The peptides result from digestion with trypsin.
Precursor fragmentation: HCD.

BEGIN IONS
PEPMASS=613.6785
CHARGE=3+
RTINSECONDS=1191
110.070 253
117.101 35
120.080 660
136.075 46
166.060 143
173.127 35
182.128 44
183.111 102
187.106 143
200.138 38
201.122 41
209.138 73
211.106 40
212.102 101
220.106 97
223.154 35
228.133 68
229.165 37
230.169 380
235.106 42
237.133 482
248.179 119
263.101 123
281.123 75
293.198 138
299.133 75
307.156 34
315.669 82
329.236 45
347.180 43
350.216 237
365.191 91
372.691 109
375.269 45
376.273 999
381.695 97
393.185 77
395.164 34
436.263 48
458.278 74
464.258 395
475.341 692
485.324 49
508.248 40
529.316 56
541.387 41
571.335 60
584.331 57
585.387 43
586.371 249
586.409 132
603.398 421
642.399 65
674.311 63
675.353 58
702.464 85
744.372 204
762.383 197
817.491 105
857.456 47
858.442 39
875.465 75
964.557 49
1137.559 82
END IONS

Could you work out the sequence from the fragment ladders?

The precursor, m/z 613.6785 with charge state 3+, has neutral mass 1838.014 Da.

y ladder from the C-terminus, baseline water + proton = 19.018:
y1 376.273: +357.255 = K(+229.16)
y2 475.341: +99.068 = V
y3 603.398: +128.057 = Q
y4 702.464: +99.066 = V
y5 817.491: +115.027 = D
y6 964.557: +147.066 = F
From the final y ion to the full peptide (MH+): 874.46 = a gap that this step does not resolve

Series: b; read from: N-terminus; start: a proton (1.007):
b2 237.133: +236.126 = a gap, perhaps H + V
b3 350.216: +113.083 = L/I
b4 464.258: +114.042 = N
b6 675.353: +211.095 = a gap, perhaps N + P
b7 762.383: +87.030 = S
b8 875.465: +113.082 = L/I
b10 1137.559: +262.094 = a gap, perhaps D + F, or M + M

What the steps support is [gap 236.126]LN[gap 211.095]SLFDVQVK(tmt); they leave the rest open. Leu and Ile weigh the same, so both are written L.

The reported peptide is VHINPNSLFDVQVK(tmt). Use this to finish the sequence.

236.126: VH, 236.127 by calculation
211.095: PN, 211.096 by calculation
Peptide mass: 1838.025 Da (calculated).

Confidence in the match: almost certain
Interpreted peaks: y1 = 376.273, y2 = 475.341, y3 = 603.398, y4 = 702.464, y5 = 817.491, y6 = 964.557, b2 = 237.133, b3 = 350.216, b4 = 464.258, b6 = 675.353, b7 = 762.383, b7++ = 381.695, b8 = 875.465, b10 = 1137.559, y3-H2O = 585.387, y3-NH3 = 586.371, b7-H2O = 744.372, b7-H2O++ = 372.691, b8-H2O = 857.456, b8-NH3 = 858.442, a2 = 209.138, a4 = 436.263, int. SL-CO = 173.127, int. SL-H2O = 183.111, int. IN-CO = 200.138, int. SL = 201.122, int. NP = 212.102, int. IN = 228.133, int. FD-CO = 235.106, int. FD = 263.101, int. PNS-H2O = 281.123, int. PNS = 299.133, int. HIN = 365.191, int. PNSLFD = 674.311, Imm-H = 110.070, Imm-F = 120.080, intact tag = 230.169